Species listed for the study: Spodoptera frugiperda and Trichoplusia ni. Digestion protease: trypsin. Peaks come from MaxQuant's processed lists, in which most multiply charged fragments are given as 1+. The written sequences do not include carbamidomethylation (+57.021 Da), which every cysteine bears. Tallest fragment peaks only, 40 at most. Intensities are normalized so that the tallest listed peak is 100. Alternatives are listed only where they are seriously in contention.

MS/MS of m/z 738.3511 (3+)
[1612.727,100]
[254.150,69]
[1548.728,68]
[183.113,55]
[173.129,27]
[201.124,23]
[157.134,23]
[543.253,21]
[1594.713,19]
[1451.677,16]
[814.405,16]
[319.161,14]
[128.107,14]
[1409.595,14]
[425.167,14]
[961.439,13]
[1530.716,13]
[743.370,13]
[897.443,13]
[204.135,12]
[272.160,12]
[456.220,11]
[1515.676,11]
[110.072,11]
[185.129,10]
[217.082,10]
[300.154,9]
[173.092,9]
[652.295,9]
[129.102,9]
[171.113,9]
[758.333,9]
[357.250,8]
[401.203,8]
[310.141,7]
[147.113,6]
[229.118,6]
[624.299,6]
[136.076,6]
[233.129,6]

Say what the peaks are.
mz,ion
1612.727,y(15)
254.150,b(3)-H2O
1548.728,y(15)-CH4SO
183.113,b(2)-H2O
173.129,a(2)
201.124,b(2)
157.134,AI-CO internal
543.253,y(5)
1594.713,y(15)-H2O
1451.677,y(14)-CH4SO
814.405,y(8)
319.161,y(3)
425.167,PPDD internal
961.439,y(9)
743.370,y(7)
897.443,y(9)-CH4SO
204.135,y(2)
272.160,b(3)
456.220,y(4)
1515.676,y(14)
110.072,imm H
185.129,AI internal
217.082,DT internal
300.154,AID internal
173.092,TA internal
652.295,y(12)^2
129.102,y(1)-H2O
401.203,TAID internal
310.141,PPD internal
147.113,y(1)
229.118,ID internal

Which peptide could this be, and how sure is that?
VTAIDTPPDDNIM[+15.9949]ASISHDGK 0.99

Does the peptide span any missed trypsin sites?
None.

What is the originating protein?
Angio-associated migratory cell protein (LOC118273124, A0A2H1WXL3, Spodoptera frugiperda), residues 244 to 264.

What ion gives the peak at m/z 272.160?
The peak at m/z 272.160 is b(3): the first 3 residues (VTA), charge 1+.

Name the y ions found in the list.
y1, y2, y3, y4, y5, y7, y8, y9, y12, y14 and y15.